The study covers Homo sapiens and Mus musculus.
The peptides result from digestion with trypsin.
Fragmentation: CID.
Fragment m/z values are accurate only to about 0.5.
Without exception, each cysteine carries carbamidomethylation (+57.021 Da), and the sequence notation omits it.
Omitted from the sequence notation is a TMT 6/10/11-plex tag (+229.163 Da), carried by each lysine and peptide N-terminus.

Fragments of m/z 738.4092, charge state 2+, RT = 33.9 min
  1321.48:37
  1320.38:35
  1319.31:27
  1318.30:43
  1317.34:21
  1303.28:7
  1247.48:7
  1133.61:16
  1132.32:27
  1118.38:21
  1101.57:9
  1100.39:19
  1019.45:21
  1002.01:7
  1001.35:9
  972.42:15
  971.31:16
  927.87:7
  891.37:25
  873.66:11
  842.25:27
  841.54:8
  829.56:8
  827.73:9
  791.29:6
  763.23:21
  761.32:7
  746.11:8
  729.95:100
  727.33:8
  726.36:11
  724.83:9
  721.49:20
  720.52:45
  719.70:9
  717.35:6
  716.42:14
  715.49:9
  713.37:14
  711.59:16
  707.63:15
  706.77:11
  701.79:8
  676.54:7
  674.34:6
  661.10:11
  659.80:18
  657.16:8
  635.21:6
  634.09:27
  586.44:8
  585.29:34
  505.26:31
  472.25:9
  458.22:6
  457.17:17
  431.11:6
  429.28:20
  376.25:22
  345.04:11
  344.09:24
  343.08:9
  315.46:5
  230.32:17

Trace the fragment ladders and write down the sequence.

Precursor m/z = 738.4092, charge = 2+, neutral mass = 1474.804 Da.

y ladder, starting at 19.018 for water plus a proton, read from the C-terminus:
y1 376.25: +357.23 = K(+229.16)
y2 505.26: +129.01 = E
y3 634.09: +128.83 = E
y4 763.23: +129.14 = E
y5 891.37: +128.14 = Q
y6 1019.45: +128.08 = Q
y7 1132.32: +112.87 = L/I
MH+ minus the last y ion: 343.49 = N with the terminal +229.16

b ladder as read from the N-terminus, with a proton (1.007) as the base:
b1 344.09: +343.08 = N with the terminal +229.16
b2 457.17: +113.08 = L/I
b3 585.29: +128.12 = Q
b4 713.37: +128.08 = Q
b5 842.25: +128.88 = E
b6 971.31: +129.06 = E
b7 1100.39: +129.08 = E
Mass difference, last b ion to MH+ minus H2O: 357.41 = K(+229.16)

For the matched peptide, NLQQEEEK, the calculated mass is 1474.803 Da. These steps cannot tell L from I.

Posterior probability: 0.99
Ion assignments: b3 585.29, y2 505.26, y3 634.09, b5 842.25, y7 1132.32, y5 891.37, b1 344.09, y1 376.25, y6 1019.45, y4 763.23, a2 429.28, b7 1100.39, b2 457.17, b6 971.31, b4 713.37, y6-H2O 1001.35, b7 isotope 1101.57, b3 isotope 586.44, y3 isotope 635.21, b2 isotope 458.22